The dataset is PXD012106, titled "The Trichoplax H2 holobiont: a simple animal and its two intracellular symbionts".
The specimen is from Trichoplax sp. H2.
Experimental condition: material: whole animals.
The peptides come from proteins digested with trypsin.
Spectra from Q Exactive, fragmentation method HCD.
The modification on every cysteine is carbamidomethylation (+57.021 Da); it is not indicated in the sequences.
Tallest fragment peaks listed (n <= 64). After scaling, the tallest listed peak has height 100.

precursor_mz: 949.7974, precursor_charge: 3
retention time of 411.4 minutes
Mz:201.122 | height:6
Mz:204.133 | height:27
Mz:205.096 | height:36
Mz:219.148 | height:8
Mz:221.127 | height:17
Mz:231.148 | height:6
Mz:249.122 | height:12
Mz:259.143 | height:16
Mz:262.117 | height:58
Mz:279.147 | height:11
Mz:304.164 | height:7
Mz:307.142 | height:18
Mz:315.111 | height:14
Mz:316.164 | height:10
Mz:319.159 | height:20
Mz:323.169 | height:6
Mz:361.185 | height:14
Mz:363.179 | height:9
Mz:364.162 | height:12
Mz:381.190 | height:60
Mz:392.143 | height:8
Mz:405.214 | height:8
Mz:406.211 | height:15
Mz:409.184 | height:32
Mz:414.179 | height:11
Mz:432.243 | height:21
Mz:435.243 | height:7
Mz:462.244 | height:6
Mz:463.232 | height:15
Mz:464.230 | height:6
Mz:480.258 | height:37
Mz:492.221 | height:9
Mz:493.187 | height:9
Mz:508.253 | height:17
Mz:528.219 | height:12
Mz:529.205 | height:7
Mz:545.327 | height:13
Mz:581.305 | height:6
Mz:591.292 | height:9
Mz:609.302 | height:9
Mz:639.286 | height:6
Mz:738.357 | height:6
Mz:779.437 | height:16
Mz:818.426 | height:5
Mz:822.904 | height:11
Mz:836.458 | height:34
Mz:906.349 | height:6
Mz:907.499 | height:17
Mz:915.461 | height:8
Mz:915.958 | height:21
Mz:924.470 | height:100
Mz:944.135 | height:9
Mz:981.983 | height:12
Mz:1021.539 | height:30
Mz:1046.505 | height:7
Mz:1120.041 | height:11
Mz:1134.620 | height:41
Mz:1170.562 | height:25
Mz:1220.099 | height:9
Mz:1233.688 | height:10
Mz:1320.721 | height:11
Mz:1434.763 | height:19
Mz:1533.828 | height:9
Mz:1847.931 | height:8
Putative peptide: GFGFVTFEDPGCVNSVLNAGPHLLDGK (very strong, 99%)
PTMs: only the fixed ones
Monoisotopic mass: 2846.3698 Da
Error: +0.2 ppm
Matched intensity: 80%
Backbone bonds with an ion: 21 of 26
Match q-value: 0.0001
Measured neutral mass: 2846.370 Da
Stretches of unproven order: G1-F2, P10-C12, P21-H22, G26-K27
Peak assignments:
- 201.122: VT internal
- 204.133: y2
- 205.096: b2
- 221.127: TF-CO internal
- 249.122: TF internal
- 262.117: b3
- 304.164: GFV internal
- 315.111: PGC internal
- 319.159: y3
- 381.190: a4
- 392.143: FED internal
- 405.214: GFVT internal
- 409.184: b4
- 414.179: PGCV internal
- 432.243: y4
- 480.258: a5
- 493.187: TFED internal
- 508.253: b5
- 528.219: PGCVN internal
- 545.327: y5
- 581.305: a6
- 591.292: b6-H2O
- 609.302: b6
- 738.357: b7-H2O
- 779.437: y7
- 836.458: y8
- 907.499: y9
- 915.461: y18-H2O^2
- 915.958: y18-NH3^2
- 924.470: y18^2
- 981.983: y19^2
- 1021.539: y10
- 1046.505: y20^2
- 1120.041: y21^2
- 1134.620: y11
- 1170.562: y22^2
- 1220.099: y23^2
- 1233.688: y12
- 1320.721: y13
- 1434.763: y14
- 1533.828: y15
- 1847.931: y18